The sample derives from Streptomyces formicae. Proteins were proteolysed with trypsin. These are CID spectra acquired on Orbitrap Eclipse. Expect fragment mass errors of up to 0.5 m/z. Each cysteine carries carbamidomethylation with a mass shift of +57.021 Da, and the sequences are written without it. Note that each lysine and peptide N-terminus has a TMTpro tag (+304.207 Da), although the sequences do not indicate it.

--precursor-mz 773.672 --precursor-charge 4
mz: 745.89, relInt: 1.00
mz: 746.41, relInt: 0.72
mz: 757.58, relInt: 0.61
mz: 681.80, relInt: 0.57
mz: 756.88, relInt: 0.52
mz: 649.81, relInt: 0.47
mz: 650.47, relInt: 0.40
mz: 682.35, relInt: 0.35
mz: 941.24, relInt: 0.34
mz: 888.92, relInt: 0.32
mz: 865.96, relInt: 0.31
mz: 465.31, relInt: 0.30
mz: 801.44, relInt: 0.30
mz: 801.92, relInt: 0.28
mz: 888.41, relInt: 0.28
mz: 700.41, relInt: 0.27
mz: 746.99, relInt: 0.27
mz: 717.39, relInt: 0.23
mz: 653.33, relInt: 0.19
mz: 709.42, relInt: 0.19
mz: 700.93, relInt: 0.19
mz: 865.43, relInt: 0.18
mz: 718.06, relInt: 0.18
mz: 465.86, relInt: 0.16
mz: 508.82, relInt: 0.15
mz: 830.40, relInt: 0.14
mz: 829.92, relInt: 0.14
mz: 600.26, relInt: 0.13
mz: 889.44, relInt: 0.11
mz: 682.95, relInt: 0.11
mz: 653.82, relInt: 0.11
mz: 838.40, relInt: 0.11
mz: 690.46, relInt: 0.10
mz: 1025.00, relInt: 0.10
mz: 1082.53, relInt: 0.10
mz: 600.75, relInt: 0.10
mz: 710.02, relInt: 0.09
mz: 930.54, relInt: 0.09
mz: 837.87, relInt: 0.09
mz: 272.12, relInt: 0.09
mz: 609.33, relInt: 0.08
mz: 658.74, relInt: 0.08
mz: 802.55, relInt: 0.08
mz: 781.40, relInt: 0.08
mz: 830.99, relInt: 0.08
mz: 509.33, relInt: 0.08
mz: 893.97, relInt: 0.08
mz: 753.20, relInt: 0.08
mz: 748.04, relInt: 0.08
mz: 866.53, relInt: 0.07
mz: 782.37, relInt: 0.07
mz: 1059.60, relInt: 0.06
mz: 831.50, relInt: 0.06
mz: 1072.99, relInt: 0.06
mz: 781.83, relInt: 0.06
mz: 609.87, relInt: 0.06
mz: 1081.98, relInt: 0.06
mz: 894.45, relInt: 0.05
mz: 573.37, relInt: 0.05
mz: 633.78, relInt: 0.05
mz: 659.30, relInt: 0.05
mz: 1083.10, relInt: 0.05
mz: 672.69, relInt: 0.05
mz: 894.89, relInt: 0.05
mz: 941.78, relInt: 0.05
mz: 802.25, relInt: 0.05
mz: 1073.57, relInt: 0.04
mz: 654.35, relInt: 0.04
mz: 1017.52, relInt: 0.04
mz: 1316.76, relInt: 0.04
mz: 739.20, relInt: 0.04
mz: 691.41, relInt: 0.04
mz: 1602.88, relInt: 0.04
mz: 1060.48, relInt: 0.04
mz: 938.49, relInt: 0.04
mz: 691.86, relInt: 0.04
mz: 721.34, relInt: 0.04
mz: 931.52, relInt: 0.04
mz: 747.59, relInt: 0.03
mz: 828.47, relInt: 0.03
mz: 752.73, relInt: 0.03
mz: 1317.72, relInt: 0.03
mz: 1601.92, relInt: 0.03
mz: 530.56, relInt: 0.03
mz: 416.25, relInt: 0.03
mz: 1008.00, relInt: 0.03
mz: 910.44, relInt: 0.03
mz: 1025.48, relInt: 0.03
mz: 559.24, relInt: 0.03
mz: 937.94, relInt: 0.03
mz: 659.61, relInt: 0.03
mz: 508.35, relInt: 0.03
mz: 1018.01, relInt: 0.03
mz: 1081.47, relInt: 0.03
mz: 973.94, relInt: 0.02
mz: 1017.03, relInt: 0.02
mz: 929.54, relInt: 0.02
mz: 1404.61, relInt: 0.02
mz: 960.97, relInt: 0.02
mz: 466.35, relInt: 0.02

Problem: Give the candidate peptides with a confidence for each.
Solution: LNVAEVEGTVTLAGAGCESPAGKPR
Confidence in the match: confident

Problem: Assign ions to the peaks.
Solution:
272.12  y2
465.31  y6++
508.82  y7++
573.37  y8++
609.33  b9++
681.80  y10++
709.42  b11++
717.39  y11++
745.89  y12++
756.88  b12-H2O++
781.40  y13++
801.44  b13++
830.40  b14++
838.40  y14++
865.96  b15++
888.92  y15++
893.97  b16++
929.54  y6
930.54  b6
931.52  b6 isotope
937.94  y16++
1017.03  y18++
1059.60  b7
1060.48  b7 isotope
1081.47  y19++
1082.53  b19++
1316.76  b10
1317.72  b10 isotope
1601.92  b13

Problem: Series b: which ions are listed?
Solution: b6, b7, b9, b10, b11, b13, b14, b15, b16 and b19.

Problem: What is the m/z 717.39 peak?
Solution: The m/z 717.39 peak is y11++, meaning the last 11 residues (AGCESPAGKPR), charge 2+.

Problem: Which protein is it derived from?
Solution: Putative secreted protein (KY5_1774c, A0A291Q5B0), residues 219 to 243.

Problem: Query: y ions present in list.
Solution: y2, y6, y7, y8, y10, y11, y12, y13, y14, y15, y16, y18 and y19.